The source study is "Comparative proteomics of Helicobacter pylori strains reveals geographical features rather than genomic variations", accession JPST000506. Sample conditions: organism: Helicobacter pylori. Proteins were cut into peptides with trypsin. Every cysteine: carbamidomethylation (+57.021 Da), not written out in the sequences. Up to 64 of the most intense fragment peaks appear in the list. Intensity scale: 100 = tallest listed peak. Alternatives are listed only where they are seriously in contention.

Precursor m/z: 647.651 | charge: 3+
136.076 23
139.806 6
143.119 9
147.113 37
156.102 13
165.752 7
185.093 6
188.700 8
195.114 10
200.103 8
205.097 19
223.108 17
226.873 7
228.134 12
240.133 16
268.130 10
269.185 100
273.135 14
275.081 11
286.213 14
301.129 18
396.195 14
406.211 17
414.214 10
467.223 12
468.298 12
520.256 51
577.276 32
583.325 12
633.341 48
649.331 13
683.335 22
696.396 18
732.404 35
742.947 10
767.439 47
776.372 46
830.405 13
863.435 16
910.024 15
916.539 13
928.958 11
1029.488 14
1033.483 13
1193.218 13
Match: HYLYAQTSNMVINCVK
Conf.: 99%
Modifications: only the fixed ones | Monoisotopic mass: 1939.9284 Da | Matched intensity: 42% | Protein: Urease accessory protein UreF (ureF, Q09065) | Location: 180-195 | Protein's organism: Helicobacter pylori | Observed mass: 1939.931 Da
Ions assigned:
147.113	y1
406.211	y3
520.256	y4
633.341	y5
732.404	y6
301.129	b2
414.214	b3
577.276	b4
776.372	b6
273.135	a2
200.103	internal AQ
228.134	internal IN
275.081	internal NC
136.076	imm(Y)